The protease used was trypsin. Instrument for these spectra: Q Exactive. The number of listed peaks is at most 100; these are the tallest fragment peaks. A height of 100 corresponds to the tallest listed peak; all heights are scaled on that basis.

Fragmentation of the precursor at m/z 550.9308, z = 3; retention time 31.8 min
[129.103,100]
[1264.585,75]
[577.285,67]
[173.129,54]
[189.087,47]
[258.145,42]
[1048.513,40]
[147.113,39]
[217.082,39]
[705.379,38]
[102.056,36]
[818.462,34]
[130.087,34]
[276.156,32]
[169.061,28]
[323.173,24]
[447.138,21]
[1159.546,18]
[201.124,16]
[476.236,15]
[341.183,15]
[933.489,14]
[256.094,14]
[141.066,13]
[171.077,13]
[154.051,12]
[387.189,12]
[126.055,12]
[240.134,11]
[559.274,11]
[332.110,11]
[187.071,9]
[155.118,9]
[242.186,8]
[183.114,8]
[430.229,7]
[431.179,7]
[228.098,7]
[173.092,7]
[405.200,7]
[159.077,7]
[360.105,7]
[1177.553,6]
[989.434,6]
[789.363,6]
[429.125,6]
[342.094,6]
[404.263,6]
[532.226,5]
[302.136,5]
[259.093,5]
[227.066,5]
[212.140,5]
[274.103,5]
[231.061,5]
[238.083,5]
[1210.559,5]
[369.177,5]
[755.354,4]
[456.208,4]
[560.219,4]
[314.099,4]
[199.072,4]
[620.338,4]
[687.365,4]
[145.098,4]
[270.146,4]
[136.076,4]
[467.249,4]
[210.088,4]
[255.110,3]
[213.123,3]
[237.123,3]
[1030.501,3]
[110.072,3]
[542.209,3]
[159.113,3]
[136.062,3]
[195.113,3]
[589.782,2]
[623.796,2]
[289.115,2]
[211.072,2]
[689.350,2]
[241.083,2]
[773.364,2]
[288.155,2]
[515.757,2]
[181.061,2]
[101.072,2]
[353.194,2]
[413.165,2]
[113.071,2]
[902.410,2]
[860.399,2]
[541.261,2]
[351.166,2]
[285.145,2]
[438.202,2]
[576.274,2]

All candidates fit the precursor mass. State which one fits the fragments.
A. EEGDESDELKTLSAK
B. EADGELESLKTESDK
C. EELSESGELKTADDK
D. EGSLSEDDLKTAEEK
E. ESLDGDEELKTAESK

Option D. Matched b and y ion counts: 2 for A, 1 for B, 3 for C, 18 for D and 2 for E.

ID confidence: 99%
Fragment annotation: 102.056 -> a(1), 129.103 -> y(1)-H2O, 130.087 -> y(1)-NH3, 145.098 -> internal TA-CO, 147.113 -> y(1), 159.077 -> a(2), 169.061 -> b(2)-H2O, 173.092 -> internal TA, 173.129 -> internal SL-CO, 183.114 -> internal SL-H2O, 187.071 -> b(2), 189.087 -> internal SE-CO, 199.072 -> internal SE-H2O, 201.124 -> internal SL, 217.082 -> internal SE, 231.061 -> internal DD, 241.083 -> internal EE-H2O, 242.186 -> internal LK, 256.094 -> b(3)-H2O, 258.145 -> y(2)-H2O, 259.093 -> internal EE, 270.146 -> internal SLS-H2O, 274.103 -> b(3), 276.156 -> y(2), 288.155 -> internal SLS, 302.136 -> internal TAE, 314.099 -> internal SED-H2O, 332.110 -> internal SED, 342.094 -> internal EDD-H2O, 353.194 -> y(6)++, 360.105 -> internal EDD, 369.177 -> b(4)-H2O, 387.189 -> b(4), 405.200 -> y(3), 430.229 -> internal KTAE, 431.179 -> internal TAEE, 447.138 -> internal SEDD, 456.208 -> b(5)-H2O, 467.249 -> y(8)++, 476.236 -> y(4), 515.757 -> y(9)-H2O++, 559.274 -> y(5)-H2O, 577.285 -> y(5), 623.796 -> b(12)++, 687.365 -> y(6)-H2O, 689.350 -> y(12)++, 705.379 -> y(6), 818.462 -> y(7), 933.489 -> y(8), 1030.501 -> y(9)-H2O, 1048.513 -> y(9), 1159.546 -> y(10)-H2O, 1177.553 -> y(10), 1264.585 -> y(11)